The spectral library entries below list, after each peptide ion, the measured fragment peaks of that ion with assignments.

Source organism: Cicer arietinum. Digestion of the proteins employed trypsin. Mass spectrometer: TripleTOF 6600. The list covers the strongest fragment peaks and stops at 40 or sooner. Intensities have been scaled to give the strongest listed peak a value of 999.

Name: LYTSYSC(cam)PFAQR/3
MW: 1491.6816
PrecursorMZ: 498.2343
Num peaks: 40
116.015 41
129.097 61
133.042 258 Imm-C(cam)
136.074 203 Imm-Y
158.093 41 y1-17
159.091 41
175.118 61 y1
187.086 41
199.179 41
201.127 41
237.122 61
249.163 142 a2
277.152 81 b2
303.175 61 y2
309.675 122 y5^2
334.139 61
374.208 129 y3
419.215 41
421.169 61
442.267 81
447.216 81 b4-18
516.248 70
521.285 244 y4
602.328 61
610.292 101 b5-18
618.334 999 y5
624.223 41
628.304 41 b5
679.288 41
679.356 41
694.297 41
697.325 41 b6-18
714.338 41
715.327 30 b6
778.345 61
786.475 61
857.333 81 b7-18
865.403 61 y7
883.545 81
1116.499 42
Match confidence: confident, 99%

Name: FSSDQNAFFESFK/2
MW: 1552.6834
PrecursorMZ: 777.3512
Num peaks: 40
120.080 999 Imm-F
129.103 285 y1-18
130.089 190
147.111 333 y1
162.090 428
175.074 143
207.115 809 a2
226.084 143
235.106 220 b2
244.102 143
272.085 238
277.122 190
294.186 143 y2
299.053 143
333.152 143 int NAF
346.138 171
381.212 476 y3
418.165 143
419.166 169
437.160 238 b4
498.197 95
510.259 386 y4
516.206 143
657.326 832 y5
747.381 428
804.396 857 y6
805.382 143
860.479 190
875.426 619 y7
973.573 238
989.463 523 y8
1100.496 240 y9-17
1117.530 240 y9
1133.575 143
1232.542 241 y10
1319.572 336 y11
1319.649 95
1388.593 98 y12-18
1406.634 143 y12
1407.602 143 b12
Match confidence: confident, 99%

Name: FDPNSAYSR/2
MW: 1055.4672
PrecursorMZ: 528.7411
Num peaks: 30
120.083 150 Imm-F
129.060 75
212.108 75
217.097 75
235.107 150 a2
263.105 263 b2
388.690 150 y7-18^2
425.220 263 y3
437.686 75
496.194 38
496.247 113 y4
583.281 676 y5
662.290 75
697.328 338 y6
711.325 31
740.255 31
740.373 31
758.336 31
770.365 31
777.351 150 y7-17
794.380 999 y7
794.388 855
824.262 31
830.336 113
909.421 75 y8
921.135 31
940.409 31
942.486 31
1242.734 31
1246.537 33
Match confidence: confident, 99%

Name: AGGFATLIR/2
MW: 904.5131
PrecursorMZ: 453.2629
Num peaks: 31
114.090 17
120.081 96 Imm-F
129.064 50 b2
142.109 13
175.118 23 y1
177.102 63
186.091 33 b3
205.097 27
209.165 70
226.190 20
262.121 17
288.206 13 y2
300.175 28
305.160 63 a4
322.247 118
333.150 27 b4
340.263 30
359.178 20
401.285 33 y3
404.193 23 b5
435.333 999
502.335 144 y4
541.338 17
542.342 17
555.355 20 y5-18
573.372 313 y5
605.336 37
606.336 40
720.438 70 y6
777.455 116 y7
834.479 83 y8
Match confidence: confident, 99%

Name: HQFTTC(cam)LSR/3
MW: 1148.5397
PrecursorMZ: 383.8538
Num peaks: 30
133.046 182 Imm-C(cam)
155.083 182
246.121 91
246.149 91
262.152 363 y2
266.126 182 b2
299.147 272 b5-18^2
363.167 91
363.207 91
371.845 182
375.239 999 y3
376.235 182
413.197 363 b3
460.273 182
496.241 454 b4-18
514.246 182 b4
535.271 636 y4
580.277 182
597.290 272 b5-18
598.784 76
615.307 76
616.269 76
619.292 76 y5-17
636.312 182 y5
637.315 182
700.375 76
702.403 76
775.330 182 b6
784.362 76
1457.337 80
Match confidence: confident, 99%

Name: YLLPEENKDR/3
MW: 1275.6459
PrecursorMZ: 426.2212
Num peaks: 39
102.051 28
120.080 102
136.076 443 Imm-Y
141.066 28
143.126 28
171.059 28
175.113 28
183.149 28
202.902 28
226.086 28
227.182 68
235.135 68
249.161 450 a2
277.152 68 b2
357.144 34
357.194 34
444.217 477 y7^2
444.712 68
488.284 34
488.328 34
522.253 68
635.333 28
647.252 28
661.317 136 y5
674.336 28
702.317 28
713.389 28
738.351 28
790.364 136 y6
816.219 28
841.470 28
887.391 34
887.427 204 y7
899.408 28
985.482 28
1000.506 999 y8
1003.486 28
1060.395 30
1113.582 136 y9
Match confidence: confident, 98%